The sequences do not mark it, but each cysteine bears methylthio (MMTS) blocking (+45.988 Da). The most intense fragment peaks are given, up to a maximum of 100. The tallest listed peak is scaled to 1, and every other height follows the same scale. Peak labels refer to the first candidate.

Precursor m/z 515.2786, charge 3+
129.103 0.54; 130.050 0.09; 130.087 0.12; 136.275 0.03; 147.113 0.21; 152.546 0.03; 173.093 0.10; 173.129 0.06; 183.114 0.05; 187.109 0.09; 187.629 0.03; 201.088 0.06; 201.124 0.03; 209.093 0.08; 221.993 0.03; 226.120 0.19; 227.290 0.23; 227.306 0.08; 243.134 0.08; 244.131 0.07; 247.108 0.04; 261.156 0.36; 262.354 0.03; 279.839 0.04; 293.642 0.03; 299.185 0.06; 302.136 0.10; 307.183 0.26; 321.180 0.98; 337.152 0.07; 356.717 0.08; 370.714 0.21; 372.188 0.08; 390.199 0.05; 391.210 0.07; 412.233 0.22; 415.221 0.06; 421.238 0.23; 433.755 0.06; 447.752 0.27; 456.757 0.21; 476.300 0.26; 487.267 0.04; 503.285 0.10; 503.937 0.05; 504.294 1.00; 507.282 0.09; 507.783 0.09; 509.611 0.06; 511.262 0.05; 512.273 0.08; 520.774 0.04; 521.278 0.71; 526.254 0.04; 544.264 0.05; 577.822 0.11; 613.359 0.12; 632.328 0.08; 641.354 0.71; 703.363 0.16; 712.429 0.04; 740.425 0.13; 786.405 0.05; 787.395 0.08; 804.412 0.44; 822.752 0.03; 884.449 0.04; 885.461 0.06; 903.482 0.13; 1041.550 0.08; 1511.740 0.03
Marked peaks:
y1: 147.113
y2: 261.156
y3: 390.199
y4: 503.285
y5: 632.328
y6: 703.363
y7: 804.412
y8: 903.482
y9²⁺: 520.774
b3: 391.210
b4: 504.294
b5: 641.354
b5²⁺: 321.180
b6: 740.425
b6²⁺: 370.714
b7²⁺: 421.238
b8²⁺: 456.757
b9: 1041.550
b9²⁺: 521.278
b10²⁺: 577.822
y1-H2O: 129.103
y1-NH3: 130.087
y2-NH3: 244.131
y3-H2O: 372.188
y7-H2O: 786.405
b4-NH3: 487.267
b7-H2O²⁺: 412.233
b8-H2O²⁺: 447.752
b9-H2O²⁺: 512.273
a4: 476.300
a5: 613.359
a6: 712.429
int. TA: 173.093
int. VT-CO: 173.129
int. VT-H2O: 183.114
int. AE: 201.088
int. VT: 201.124
int. EL: 243.134
int. TAE: 302.136
int. TAEL: 415.221
Possible identities: {"RAYLHVTAELENK": "99%"}
Modifications: none | Calculated monoisotopic mass: 1542.8154 Da | Precursor mass error: -1.0 ppm | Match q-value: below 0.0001 | Precursor neutral mass: 1542.814 Da

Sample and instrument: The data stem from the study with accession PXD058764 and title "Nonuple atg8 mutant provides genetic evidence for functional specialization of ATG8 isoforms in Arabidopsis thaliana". The sample was taken from Arabidopsis thaliana. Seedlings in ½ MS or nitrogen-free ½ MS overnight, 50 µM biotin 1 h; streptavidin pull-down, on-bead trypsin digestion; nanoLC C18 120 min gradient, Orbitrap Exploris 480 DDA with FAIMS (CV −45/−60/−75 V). Experimental condition: strain: Col-0; material: seedlings, 7-day-old; extract: streptavidin pull-down of biotinylated proteins, on-bead trypsin digest. Proteolysis: trypsin. The peptide ions were fragmented by HCD; the mass spectrometer was Orbitrap Exploris 480.